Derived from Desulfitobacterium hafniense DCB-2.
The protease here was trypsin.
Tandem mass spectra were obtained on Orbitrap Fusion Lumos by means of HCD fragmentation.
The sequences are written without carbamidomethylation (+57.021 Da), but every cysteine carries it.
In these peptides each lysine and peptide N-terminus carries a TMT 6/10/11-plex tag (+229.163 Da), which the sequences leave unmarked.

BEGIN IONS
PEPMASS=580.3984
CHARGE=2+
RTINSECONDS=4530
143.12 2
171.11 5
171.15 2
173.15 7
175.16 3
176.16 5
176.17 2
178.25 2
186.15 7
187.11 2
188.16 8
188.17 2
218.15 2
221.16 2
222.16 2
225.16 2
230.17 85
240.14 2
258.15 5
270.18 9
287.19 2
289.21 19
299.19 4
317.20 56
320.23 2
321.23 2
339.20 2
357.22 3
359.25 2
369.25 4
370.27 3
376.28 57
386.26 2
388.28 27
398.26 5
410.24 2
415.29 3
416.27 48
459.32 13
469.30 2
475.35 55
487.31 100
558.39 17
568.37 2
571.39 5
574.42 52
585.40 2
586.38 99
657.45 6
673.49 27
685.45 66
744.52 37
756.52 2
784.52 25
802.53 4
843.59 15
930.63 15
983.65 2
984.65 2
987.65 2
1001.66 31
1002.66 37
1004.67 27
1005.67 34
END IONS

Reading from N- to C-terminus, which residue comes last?
Lysine, i.e. K.

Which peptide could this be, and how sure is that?
1) SVAVVVK - near certain

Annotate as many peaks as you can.
143.12: VA-CO internal, 171.11: VA internal, 230.17: intact tag, 270.18: VAV internal, 289.21: a1, 317.20: b1, 359.25: y1-NH3, 369.25: VAVV internal, 376.28: y1, 388.28: a2, 398.26: b2-H2O, 416.27: b2, 459.32: a3, 469.30: b3-H2O, 475.35: y2, 487.31: b3, 558.39: a4, 568.37: b4-H2O, 571.39: p-H2O 2+, 574.42: y3, 586.38: b4, 657.45: a5, 673.49: y4, 685.45: b5, 744.52: y5, 756.52: a6, 784.52: b6, 843.59: y6

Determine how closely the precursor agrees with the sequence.
Error in ppm: +6.9 (calculated m/z 580.3944).

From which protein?
Putative cell wall binding repeat 2-containing protein (Dhaf_4483, B8FWI6), residues 1013 to 1019.